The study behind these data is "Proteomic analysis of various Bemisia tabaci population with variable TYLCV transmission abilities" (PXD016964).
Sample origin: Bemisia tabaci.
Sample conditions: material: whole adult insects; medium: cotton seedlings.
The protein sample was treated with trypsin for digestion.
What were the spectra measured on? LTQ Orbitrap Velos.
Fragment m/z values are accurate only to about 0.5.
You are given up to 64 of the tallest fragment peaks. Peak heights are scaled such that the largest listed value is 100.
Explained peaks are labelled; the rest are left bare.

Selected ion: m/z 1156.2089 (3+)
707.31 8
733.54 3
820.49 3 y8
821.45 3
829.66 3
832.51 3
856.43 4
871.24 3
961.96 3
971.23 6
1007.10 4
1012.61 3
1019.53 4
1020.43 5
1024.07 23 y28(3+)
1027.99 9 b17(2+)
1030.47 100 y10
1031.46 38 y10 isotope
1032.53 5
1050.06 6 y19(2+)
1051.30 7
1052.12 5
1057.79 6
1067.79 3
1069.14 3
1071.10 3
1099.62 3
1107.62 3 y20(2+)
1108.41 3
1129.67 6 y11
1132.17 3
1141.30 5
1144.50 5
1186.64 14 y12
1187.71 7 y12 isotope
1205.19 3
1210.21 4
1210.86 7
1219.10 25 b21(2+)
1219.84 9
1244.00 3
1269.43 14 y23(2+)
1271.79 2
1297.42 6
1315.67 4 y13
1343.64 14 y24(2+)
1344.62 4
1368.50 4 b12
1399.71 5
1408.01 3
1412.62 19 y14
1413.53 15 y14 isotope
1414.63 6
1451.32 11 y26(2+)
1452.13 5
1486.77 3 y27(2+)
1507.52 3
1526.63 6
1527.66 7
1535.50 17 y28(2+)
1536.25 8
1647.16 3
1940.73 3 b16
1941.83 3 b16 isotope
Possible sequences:
1) FC(mmts)TPASQC(mmts)PILDKEWENPEGVPISAILFGGR (prob. 0.99)
Mods: methylthio (MMTS) blocking on C2 and methylthio (MMTS) blocking on C8; Molecular formula: C154H236N38O45S4; Precursor error: -5.2 ppm; Share of listed intensity explained: 65%; Cleavages seen: 14 of 30; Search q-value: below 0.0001